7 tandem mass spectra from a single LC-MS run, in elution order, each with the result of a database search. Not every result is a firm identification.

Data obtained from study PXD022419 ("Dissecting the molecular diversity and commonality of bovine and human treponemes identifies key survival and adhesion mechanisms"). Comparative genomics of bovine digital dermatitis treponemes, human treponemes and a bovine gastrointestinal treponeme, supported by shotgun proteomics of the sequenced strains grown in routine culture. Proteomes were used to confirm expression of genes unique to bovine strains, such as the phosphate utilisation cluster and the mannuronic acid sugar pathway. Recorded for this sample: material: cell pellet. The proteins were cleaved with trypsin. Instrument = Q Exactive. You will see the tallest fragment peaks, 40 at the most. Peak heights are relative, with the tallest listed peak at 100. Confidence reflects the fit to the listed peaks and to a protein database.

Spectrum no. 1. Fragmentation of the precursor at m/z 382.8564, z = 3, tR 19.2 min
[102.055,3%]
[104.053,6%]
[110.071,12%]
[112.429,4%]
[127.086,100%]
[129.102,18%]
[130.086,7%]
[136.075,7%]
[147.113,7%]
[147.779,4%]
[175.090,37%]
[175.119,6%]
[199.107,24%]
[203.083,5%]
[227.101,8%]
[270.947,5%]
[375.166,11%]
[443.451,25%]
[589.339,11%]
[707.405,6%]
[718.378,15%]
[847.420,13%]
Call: AMPEEATNRK, probability 95%
Peak labels:
102.055	immonium E
104.053	immonium M
129.102	y1-H2O
130.086	y1-NH3
147.113	y1
175.090	a2
203.083	b2
589.339	y5
718.378	y6
847.420	y7

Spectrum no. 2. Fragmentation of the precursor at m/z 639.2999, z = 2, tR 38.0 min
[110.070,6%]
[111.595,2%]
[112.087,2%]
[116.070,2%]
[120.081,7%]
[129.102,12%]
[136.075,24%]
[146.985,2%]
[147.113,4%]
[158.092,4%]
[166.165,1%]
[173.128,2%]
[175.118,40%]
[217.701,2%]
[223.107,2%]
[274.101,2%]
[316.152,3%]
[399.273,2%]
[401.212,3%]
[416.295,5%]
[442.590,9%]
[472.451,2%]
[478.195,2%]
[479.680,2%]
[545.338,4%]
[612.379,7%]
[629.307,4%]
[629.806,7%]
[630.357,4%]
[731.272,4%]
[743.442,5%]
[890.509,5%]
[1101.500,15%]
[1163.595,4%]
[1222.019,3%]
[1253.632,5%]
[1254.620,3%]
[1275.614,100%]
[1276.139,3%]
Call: not identified

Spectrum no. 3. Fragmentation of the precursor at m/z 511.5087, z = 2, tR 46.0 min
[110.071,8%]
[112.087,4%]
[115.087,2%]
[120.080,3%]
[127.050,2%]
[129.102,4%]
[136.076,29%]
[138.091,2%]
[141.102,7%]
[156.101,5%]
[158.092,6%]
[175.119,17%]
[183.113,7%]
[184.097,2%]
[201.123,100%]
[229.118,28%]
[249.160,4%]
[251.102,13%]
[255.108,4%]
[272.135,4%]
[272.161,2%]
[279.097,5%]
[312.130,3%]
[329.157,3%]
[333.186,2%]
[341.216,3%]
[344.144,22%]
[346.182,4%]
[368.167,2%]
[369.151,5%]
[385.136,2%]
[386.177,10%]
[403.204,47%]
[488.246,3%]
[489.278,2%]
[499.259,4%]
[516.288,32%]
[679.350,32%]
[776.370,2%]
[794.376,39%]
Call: no confident match

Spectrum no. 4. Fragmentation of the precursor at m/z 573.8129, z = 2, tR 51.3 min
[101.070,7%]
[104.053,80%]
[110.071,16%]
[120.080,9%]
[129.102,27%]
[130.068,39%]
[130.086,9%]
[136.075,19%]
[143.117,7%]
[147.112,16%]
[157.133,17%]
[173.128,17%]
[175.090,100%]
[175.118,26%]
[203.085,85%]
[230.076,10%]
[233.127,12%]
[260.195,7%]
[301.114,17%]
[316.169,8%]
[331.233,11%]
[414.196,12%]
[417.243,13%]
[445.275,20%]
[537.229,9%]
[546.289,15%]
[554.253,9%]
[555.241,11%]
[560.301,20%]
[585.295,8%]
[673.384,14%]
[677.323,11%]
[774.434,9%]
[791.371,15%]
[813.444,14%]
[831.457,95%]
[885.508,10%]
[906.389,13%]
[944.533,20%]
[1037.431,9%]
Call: AMIDGLAASGIK, probability 65%
Peak labels:
104.053	immonium M
129.102	y1-H2O
130.086	y1-NH3
147.112	y1
175.090	a2
203.085	b2
260.195	y2
316.169	b3
813.444	y9-H2O
831.457	y9
944.533	y10
Probably mixed in: GKDGVGAVMDNMELER [z=3] - y1 175.118, y3 417.243, y4 546.289, b7 585.295, y5 677.323, y6 791.371, y7 906.389, y8 1037.431

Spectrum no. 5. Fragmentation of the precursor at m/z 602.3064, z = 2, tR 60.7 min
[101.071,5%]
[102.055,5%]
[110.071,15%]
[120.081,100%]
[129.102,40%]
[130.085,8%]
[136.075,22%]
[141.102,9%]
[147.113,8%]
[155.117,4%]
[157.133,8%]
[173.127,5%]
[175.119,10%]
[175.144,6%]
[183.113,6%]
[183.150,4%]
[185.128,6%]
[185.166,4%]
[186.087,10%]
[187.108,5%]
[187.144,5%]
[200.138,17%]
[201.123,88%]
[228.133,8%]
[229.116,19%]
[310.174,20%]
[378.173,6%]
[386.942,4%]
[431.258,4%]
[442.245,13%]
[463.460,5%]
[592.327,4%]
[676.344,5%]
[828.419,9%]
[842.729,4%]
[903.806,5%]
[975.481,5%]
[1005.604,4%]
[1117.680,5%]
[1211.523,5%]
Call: DIFGQGYIYK, probability 65%
Peak labels:
101.071	immonium Q
120.081	immonium F
129.102	y1-H2O
130.085	y1-NH3
136.075	immonium Y
147.113	y1
186.087	internal GQ
201.123	a2
229.116	b2
310.174	y2
828.419	y7
975.481	y8

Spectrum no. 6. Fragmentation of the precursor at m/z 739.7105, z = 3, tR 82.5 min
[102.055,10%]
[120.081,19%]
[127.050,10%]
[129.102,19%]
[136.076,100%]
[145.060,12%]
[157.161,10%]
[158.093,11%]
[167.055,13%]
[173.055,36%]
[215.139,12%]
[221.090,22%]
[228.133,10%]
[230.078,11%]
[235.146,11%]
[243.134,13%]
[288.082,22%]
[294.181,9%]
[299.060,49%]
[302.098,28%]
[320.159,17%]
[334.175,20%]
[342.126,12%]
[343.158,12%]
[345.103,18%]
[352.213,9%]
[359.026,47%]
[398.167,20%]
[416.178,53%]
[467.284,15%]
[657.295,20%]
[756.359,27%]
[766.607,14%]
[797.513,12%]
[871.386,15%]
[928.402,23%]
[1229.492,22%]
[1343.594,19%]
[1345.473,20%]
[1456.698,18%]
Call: no peptide assigned

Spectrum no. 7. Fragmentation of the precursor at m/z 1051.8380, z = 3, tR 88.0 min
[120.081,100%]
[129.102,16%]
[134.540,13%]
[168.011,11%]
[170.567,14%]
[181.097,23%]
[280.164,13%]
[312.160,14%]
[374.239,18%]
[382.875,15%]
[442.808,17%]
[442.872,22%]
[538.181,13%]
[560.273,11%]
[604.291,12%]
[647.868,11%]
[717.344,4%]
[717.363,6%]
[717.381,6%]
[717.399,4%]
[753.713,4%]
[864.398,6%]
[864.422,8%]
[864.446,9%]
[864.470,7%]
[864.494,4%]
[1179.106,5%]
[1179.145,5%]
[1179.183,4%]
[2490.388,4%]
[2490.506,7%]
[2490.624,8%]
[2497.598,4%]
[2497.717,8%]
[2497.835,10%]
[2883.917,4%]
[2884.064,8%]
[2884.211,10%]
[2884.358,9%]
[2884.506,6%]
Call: none found